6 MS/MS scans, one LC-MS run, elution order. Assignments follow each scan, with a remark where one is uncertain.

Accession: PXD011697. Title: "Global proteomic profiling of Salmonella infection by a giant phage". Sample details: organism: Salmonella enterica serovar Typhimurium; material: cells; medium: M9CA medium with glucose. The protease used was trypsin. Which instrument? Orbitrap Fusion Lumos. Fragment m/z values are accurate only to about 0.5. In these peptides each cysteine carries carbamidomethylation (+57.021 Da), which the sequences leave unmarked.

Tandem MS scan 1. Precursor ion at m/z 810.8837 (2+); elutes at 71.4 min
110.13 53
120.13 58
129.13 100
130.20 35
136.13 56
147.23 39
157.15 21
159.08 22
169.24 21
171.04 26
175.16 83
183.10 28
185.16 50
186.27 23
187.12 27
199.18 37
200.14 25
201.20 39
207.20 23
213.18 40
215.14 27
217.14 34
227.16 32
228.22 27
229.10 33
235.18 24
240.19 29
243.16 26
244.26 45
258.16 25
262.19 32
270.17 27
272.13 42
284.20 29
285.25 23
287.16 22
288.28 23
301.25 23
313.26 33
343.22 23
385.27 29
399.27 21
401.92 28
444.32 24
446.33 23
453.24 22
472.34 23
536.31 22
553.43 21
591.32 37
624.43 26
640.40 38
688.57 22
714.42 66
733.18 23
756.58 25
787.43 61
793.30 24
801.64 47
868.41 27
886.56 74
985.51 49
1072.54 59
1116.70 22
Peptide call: FSADGASVVFSYAGSR - almost certain, 99%
Formula: C72H105N19O24
Explained intensity: 31%
Precursor neutral mass: 1619.753 Da
Annotation: immonium Y = 136.13, y1-18 = 157.15, y1 = 175.16, a2 = 207.20, b2-18 = 217.14, b2 = 235.18, y2 = 262.19, b3-18 = 288.28, y3-18 = 301.25, y5-17 = 536.31, y5 = 553.43, y6 = 640.40, y7 = 787.43, precursor-18^2 = 801.64, y8 = 886.56, y9 = 985.51, y10 = 1072.54

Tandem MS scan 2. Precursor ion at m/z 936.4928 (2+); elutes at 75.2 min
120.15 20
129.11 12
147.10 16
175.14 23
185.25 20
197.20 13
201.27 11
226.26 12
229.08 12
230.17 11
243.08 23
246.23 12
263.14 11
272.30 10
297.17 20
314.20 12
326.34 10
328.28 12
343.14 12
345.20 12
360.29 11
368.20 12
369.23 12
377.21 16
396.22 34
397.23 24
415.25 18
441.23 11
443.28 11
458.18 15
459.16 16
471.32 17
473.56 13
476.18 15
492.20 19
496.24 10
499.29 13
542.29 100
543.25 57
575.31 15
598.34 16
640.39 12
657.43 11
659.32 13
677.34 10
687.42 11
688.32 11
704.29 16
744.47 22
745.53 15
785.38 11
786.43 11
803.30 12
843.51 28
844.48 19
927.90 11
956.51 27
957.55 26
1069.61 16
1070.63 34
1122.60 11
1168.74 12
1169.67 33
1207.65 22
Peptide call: LDNDM[Oxidation]VVLLVSDPQAVK - almost certain, 99%
Formula: C81H138N20O28S
Explained intensity: 32%
Precursor neutral mass: 1870.971 Da
Annotation: y1-18 = 129.11, y1 = 147.10, b2 = 229.08, y2 = 246.23, b3 = 343.14, b4-17 = 441.23, b4 = 458.18, y5 = 542.29, y6 = 657.43, b6 = 704.29, y7 = 744.47, b7-18 = 785.38, b7 = 803.30, y8 = 843.51, y8 isotope = 844.48, y9 = 956.51, y10 = 1069.61, y11 = 1168.74

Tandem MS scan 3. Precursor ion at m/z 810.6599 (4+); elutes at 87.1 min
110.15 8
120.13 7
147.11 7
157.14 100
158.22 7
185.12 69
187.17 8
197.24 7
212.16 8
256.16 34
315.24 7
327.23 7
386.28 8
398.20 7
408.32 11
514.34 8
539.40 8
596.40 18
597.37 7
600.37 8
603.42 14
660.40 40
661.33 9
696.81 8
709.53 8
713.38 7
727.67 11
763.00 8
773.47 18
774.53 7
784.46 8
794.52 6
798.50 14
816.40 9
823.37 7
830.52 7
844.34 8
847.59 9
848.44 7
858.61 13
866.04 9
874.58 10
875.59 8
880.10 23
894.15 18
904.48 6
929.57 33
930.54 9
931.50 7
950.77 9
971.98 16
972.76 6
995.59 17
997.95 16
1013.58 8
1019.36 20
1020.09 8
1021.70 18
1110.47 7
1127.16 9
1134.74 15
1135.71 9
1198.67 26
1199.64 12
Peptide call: ALAAGADVVHFDVM[Oxidation]DNHYVPNLTIGPM[Oxidation]VLK - highly likely, 90%
Formula: C145H227N37O43S2
Explained intensity: 58%
Precursor neutral mass: 3238.610 Da
Annotation: immonium H = 110.15, immonium F = 120.13, y1 = 147.11, a2 = 157.14, b2 = 185.12, b3 = 256.16, b4 = 327.23, y5 = 603.42, y6 = 660.40, y6 isotope = 661.33, y7 = 773.47, y7 isotope = 774.53, y15-18^2 = 847.59, y8 = 874.58, b25^3 = 880.10, y24^3 = 929.57, b18^2 or y26^3 = 971.98, y27^3 = 995.59, y28^3 = 1019.36, b19^2 = 1021.70, b21^2 = 1127.16, y11 = 1198.67, y11 isotope = 1199.64

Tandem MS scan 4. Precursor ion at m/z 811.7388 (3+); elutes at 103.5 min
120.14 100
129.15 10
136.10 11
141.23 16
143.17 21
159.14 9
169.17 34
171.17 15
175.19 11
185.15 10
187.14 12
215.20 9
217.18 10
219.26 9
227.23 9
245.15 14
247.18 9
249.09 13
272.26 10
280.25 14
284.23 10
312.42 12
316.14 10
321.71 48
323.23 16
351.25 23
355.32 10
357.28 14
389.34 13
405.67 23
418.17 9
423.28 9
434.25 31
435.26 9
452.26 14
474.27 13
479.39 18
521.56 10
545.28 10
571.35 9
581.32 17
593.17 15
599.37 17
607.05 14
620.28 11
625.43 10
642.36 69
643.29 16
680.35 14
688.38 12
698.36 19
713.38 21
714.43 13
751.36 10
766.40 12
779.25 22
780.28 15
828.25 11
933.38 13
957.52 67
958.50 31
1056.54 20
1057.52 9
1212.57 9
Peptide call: AVFDCWPGPVTFVFPAPATTPR - almost certain, 99%
Formula: C116H165N27O29S
Explained intensity: 57%
Precursor neutral mass: 2432.195 Da
Annotation: immonium F = 120.14, a2 = 143.17, immonium W = 159.14, b2 = 171.17, y1 = 175.19, y3^2 = 187.14, y2 = 272.26, y6^2 = 321.71, y7^2 = 357.28, y8^2 = 405.67, y4 = 474.27, y9^2 = 479.39, y5 = 545.28, b5 = 593.17, y6 = 642.36, y6 isotope = 643.29, b12-18^2 = 680.35, y7 = 713.38, y7 isotope = 714.43, a6 or y14^2 = 751.36, b6 = 779.25, y16^2 = 828.25, b8 = 933.38, y9 = 957.52, y9 isotope = 958.50, y10 = 1056.54, y10 isotope = 1057.52, b11-18 = 1212.57

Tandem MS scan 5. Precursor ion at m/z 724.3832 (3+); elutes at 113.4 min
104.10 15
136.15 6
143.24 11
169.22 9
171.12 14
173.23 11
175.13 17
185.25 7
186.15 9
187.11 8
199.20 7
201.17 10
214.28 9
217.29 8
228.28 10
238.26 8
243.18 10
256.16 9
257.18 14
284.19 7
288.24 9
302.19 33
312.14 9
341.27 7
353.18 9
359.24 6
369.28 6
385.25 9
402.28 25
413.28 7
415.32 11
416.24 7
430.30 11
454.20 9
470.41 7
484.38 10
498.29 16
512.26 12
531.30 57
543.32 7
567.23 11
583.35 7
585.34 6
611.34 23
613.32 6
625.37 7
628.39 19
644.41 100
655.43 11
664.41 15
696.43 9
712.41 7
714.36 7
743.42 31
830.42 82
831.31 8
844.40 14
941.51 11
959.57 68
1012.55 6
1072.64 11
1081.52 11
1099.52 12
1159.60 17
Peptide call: GLMLNVTDPASIESVLENIR - almost certain, 99%
Formula: C93H159N25O32S
Explained intensity: 68%
Precursor neutral mass: 2170.128 Da
Annotation: immonium M = 104.10, b2 = 171.12, y1 = 175.13, b3-18 = 284.19, y2 = 288.24, b3 = 302.19, y3-17 = 385.25, y3 = 402.28, b4 = 415.32, b5-17 = 512.26, y4 = 531.30, b6-17 = 611.34, b6 = 628.39, y5 = 644.41, y12-18^2 = 655.43, y12^2 = 664.41, b7-17 = 712.41, y6 = 743.42, y7 = 830.42, y7 isotope = 831.31, b8 = 844.40, b9 = 941.51, y8 = 959.57, b10 = 1012.55, y9 = 1072.64, b11-18 = 1081.52, b11 = 1099.52, y10 = 1159.60

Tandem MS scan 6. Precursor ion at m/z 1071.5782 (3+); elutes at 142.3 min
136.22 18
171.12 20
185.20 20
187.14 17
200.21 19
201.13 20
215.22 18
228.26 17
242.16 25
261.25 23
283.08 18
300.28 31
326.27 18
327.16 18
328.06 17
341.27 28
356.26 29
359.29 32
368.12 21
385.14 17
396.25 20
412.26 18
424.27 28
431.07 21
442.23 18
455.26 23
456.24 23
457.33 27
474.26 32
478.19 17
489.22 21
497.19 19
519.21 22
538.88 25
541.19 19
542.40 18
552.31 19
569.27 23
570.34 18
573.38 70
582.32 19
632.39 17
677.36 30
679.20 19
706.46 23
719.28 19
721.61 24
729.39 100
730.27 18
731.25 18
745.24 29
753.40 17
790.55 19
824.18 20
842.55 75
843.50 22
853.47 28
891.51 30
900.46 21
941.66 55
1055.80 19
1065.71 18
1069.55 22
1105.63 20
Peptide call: LQNTISNVLSETLNLLDM[Oxidation]QQVLGVVDALR - less likely, 35%; LQNTISNVLSETLNLLDM[Oxidation]QQVIGVVDALR - less likely, 30%; LQNTISNVLSETLNLLDM[Oxidation]QQVLGVVDAIR - less likely, 30%
Precursor neutral mass: 3211.713 Da
Annotation under the best match: b2 = 242.16, y3-18 = 341.27, b3 = 356.26, y3 = 359.29, b4 = 457.33, y4 = 474.26, b5-18 = 552.31, y5 = 573.38, y7 = 729.39, y7 isotope = 730.27, b7-18 = 753.40, y8 = 842.55, b8-17 = 853.47, y16-18^2 = 891.51, y16^2 = 900.46, y9 = 941.66, precursor-18^3 = 1065.71, y10 = 1069.55